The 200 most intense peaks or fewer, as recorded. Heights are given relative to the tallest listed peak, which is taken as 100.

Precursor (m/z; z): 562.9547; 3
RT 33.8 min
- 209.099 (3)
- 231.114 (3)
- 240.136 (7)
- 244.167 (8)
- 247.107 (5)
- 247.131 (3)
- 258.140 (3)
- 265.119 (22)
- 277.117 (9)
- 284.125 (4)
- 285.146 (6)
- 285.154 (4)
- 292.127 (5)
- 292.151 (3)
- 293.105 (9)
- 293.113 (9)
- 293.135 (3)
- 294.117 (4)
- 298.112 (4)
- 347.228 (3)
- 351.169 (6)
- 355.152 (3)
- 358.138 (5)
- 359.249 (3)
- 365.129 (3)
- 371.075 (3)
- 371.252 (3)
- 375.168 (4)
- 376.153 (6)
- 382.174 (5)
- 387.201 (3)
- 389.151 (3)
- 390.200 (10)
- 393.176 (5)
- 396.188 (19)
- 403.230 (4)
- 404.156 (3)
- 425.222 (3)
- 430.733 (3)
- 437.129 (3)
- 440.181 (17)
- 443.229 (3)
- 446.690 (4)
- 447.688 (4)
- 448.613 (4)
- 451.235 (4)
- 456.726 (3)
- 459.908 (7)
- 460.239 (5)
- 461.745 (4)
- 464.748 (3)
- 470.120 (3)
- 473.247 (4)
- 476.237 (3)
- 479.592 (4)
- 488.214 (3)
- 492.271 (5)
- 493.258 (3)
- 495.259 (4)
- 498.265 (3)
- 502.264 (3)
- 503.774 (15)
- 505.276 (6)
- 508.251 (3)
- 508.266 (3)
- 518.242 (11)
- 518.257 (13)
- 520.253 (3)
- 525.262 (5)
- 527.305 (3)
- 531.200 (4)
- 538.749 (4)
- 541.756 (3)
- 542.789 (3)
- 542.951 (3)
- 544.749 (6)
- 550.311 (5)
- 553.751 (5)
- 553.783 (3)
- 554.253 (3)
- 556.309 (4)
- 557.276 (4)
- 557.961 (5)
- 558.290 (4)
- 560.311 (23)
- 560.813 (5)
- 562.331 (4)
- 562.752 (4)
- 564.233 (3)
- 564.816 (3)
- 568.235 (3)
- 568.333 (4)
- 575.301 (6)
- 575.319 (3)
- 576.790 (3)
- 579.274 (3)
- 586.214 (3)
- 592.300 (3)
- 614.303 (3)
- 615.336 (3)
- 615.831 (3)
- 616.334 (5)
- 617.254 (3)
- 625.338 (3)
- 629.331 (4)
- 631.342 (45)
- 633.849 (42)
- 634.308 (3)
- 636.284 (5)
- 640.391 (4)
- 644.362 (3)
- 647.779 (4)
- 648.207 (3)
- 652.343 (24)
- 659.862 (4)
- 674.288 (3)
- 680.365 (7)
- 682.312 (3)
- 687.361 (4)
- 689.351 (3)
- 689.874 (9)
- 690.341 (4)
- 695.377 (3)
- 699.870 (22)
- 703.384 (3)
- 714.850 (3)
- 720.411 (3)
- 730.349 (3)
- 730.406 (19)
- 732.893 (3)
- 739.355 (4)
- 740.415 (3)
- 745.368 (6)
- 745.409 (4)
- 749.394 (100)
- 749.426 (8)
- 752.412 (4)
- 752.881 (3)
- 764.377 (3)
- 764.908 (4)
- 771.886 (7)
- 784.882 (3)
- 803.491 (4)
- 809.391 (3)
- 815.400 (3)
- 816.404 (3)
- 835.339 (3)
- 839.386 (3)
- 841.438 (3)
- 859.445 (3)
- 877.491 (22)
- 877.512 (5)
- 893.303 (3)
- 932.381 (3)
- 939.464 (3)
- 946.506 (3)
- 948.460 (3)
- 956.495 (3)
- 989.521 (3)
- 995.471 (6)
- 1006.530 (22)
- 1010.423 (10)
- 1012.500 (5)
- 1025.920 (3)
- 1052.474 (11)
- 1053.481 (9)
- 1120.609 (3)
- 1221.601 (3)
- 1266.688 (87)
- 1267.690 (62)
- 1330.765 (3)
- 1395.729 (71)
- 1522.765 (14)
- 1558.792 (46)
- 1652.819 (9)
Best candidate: GAYEFLEKPFKSDR - 0.99
Monoisotopic mass: 1685.8413 Da; Mass error: +0.6 ppm; Matched intensity: 48%; Bond coverage: 9 of 13; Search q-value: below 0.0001; Species: Caulobacter vibrioides; Neutral mass: 1685.842 Da
Peak assignments:
265.119	YE-CO internal
277.117	EF internal
292.127	b3
293.113	YE internal
294.117	YE internal iso1
390.200	EFL internal
430.733	y7-NH3^2
440.181	YEF internal
495.259	y8-NH3^2
502.264	EKPF internal
503.774	y8^2
505.276	y4
518.257	b9^2
557.276	prec-NH3^3
560.311	y9^2
560.813	y9^2 iso1
568.235	b5
625.338	y10-NH3^2
633.849	y10^2
652.343	y5
689.351	y11-H2O^2
749.394	y6
877.491	y7
989.521	y8-NH3
1006.530	y8
1266.688	y10
1267.690	y10 iso1
1395.729	y11
1558.792	y12

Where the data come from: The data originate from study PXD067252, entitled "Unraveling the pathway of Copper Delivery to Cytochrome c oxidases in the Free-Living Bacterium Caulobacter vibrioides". The biological source of the sample is Caulobacter vibrioides NA1000. Experimental condition: strain: NA1000; material: whole cells. The sample was digested using trypsin. The spectra were recorded on timsTOF Pro.